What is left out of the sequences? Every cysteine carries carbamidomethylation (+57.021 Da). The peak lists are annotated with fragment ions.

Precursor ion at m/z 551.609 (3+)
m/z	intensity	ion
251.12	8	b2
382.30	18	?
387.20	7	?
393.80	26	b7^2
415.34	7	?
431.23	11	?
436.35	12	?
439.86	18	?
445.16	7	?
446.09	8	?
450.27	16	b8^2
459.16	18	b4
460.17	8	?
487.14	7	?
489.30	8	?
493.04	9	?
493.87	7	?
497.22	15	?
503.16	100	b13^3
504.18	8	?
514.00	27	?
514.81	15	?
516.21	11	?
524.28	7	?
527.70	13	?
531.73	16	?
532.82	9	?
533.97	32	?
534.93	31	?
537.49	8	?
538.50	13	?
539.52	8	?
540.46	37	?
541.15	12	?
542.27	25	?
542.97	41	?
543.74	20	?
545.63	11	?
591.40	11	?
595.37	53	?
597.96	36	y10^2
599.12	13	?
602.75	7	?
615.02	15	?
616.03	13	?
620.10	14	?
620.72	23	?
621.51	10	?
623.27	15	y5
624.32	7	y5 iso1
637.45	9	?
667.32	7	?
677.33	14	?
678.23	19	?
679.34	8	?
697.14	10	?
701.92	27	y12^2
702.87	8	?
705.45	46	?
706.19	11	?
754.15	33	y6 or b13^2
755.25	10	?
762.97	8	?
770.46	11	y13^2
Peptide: IHAHPDDIMAELYK
Probability: 98%
Modified residues: none; Intensity explained: 27%; Bonds covered: 7 of 13; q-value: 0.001; Precursor neutral mass: 1651.805 Da; Residues the ladder does not order: A3-H4, P5-D7, A10-Y13

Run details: The proteins underwent trypsin digestion. Fragmented by CID. The fragment scans are low resolution (about ±0.5 m/z).